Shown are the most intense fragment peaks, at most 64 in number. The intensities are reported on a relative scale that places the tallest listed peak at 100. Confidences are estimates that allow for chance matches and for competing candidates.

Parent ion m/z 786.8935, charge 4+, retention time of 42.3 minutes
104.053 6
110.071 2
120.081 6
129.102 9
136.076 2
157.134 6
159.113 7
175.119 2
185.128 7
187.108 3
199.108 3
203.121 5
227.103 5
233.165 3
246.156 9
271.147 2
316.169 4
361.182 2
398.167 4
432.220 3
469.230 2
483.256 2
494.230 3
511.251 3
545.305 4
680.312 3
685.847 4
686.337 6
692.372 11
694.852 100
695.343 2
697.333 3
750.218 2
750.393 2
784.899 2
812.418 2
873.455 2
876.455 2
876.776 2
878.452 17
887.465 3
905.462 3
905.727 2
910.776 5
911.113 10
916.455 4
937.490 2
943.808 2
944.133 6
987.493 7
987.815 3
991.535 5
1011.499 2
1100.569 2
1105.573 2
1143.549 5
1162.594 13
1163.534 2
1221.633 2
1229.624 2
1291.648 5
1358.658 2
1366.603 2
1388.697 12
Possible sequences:
1. LAMVCADLNVERGGFPIEEIAEGTYKYR [highly likely]
Precursor error: +0.9 ppm | Bond coverage: 11 of 27 | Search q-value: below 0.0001 | Residues the ladder does not order: L1-A2, A6-F15, P16-I17, E22-Y27
Peak identities: 104.053 is immonium M, 120.081 is immonium F, 136.076 is immonium Y, 157.134 is a2, 175.119 is y1, 185.128 is b2, 316.169 is b3, 784.899 is y13++, 876.455 is y23+++, 910.776 is y24+++, 911.113 is y24+++ M+1, 916.455 is y7, 943.808 is y25+++, 987.493 is y8, 1100.569 is y9, 1229.624 is y10, 1358.658 is y11

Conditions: In terms of species, the sample is from Akkermansia muciniphila ATCC BAA-835. Recorded for this sample: strain: MucT (ATCC BAA-835); material: cells; medium: basal medium; treatment: vehicle control; time: 21 h. Digestion: trypsin. Acquisition details: instrument Orbitrap Exploris 480, fragmentation HCD.